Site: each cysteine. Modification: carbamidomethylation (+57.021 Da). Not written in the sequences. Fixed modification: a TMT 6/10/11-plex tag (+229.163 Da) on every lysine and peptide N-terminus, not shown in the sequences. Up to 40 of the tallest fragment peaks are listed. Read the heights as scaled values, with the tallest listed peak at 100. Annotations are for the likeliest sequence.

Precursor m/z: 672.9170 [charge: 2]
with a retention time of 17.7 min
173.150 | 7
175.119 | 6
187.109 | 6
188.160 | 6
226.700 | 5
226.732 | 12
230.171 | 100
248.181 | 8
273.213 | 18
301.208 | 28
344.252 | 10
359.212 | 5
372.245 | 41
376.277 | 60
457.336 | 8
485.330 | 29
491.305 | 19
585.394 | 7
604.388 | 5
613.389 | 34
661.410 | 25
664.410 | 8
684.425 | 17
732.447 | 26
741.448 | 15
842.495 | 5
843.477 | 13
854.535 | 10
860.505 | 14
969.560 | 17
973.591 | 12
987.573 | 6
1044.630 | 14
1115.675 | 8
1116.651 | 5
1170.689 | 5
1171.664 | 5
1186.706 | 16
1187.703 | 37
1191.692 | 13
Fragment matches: 230.171 [whole tag], 273.213 [a1+], 301.208 [b1+], 344.252 [a2+], 372.245 [b2+], 376.277 [y1+], 457.336 [a3+], 485.330 [b3+], 491.305 [y2+], 585.394 [a4+], 604.388 [y3+], 613.389 [b4+], 661.410 [y4+], 664.410 [prec-NH3++], 684.425 [b5+], 732.447 [y5+], 741.448 [b6+], 842.495 [y6-H2O+], 843.477 [y6-NH3+], 854.535 [b7+], 860.505 [y6+], 969.560 [b8+], 973.591 [y7+], 1044.630 [y8+]
ID: AALQAGIDK (fairly high)
PTMs: only the fixed ones
Elemental formula: C54[13C]8H107N13[15N]2O17
Calculated mass: 1343.8178 Da
Precursor error: +1.2 ppm
Bond coverage: 8 of 8
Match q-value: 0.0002
Measured neutral mass: 1343.819 Da

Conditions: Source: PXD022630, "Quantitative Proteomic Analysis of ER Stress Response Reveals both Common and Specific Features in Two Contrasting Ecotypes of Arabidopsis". Organism(s): Arabidopsis thaliana. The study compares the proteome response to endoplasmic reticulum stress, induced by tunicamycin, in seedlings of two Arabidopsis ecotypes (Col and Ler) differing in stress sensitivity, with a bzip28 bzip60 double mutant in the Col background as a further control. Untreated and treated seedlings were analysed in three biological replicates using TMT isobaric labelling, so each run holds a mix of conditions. Recorded for this sample: material: whole seedlings. Proteolysis was carried out with trypsin. Run on Q Exactive, fragmented with HCD.